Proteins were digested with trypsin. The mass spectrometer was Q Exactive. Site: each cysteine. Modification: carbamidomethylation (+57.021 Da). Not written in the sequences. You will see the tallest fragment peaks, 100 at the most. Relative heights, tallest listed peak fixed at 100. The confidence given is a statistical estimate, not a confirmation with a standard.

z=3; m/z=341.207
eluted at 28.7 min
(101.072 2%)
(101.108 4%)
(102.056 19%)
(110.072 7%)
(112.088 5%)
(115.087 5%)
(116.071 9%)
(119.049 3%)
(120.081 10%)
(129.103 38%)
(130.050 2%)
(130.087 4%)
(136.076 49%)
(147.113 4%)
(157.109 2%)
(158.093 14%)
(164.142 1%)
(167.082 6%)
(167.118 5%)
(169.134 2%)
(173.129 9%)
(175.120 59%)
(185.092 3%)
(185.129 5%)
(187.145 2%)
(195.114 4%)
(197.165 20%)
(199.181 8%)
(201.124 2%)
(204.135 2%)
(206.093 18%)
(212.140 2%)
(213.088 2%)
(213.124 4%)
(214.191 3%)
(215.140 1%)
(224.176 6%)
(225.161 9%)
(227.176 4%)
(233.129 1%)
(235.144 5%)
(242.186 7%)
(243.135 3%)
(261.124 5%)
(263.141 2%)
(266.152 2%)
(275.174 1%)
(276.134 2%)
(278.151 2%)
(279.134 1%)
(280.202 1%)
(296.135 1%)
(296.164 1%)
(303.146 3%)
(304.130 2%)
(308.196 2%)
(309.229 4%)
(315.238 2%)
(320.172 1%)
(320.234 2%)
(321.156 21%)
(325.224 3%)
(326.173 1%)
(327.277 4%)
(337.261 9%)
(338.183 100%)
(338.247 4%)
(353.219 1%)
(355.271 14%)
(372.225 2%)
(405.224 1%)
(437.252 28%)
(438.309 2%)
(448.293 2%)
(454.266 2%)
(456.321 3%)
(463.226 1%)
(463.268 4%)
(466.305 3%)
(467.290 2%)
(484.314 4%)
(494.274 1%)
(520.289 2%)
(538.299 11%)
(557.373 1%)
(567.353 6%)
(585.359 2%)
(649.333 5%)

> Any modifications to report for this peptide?
No modifications to list.

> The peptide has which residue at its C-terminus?
The residue is arginine (R).

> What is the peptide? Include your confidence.
1. KLIETVYR, 99%

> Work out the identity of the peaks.
y(2) = 338.183; y(1) = 175.120; immonium Y = 136.076; y(3) = 437.252; y(2)-NH3 = 321.156; immonium E = 102.056; y(1)-NH3 = 158.093; b(3) = 355.271; y(4) = 538.299; b(3)-H2O = 337.261; TV-CO internal = 173.129; b(2)-NH3 = 225.161; LI-CO internal = 199.181; b(2) = 242.186; b(2)-H2O = 224.176; b(5)-H2O = 567.353; y(5)-H2O = 649.333; VY-CO internal = 235.144; immonium R-NH3 = 112.088; a(3) = 327.277; LI internal = 227.176; b(4) = 484.314; b(3)-NH3 = 338.247; a(1) = 101.108; a(2) = 214.191; IE internal = 243.135; a(4) = 456.321; b(4)-H2O = 466.305; b(5) = 585.359; y(4)-H2O = 520.289; TV internal = 201.124; b(3)-H2O++ = 169.134; b(4)-NH3 = 467.290; VY internal = 263.141; y(1)-H2O = 157.109; IE-CO internal = 215.140; y(2)-H2O = 320.172

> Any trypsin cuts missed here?
Uncut after K1; total 1.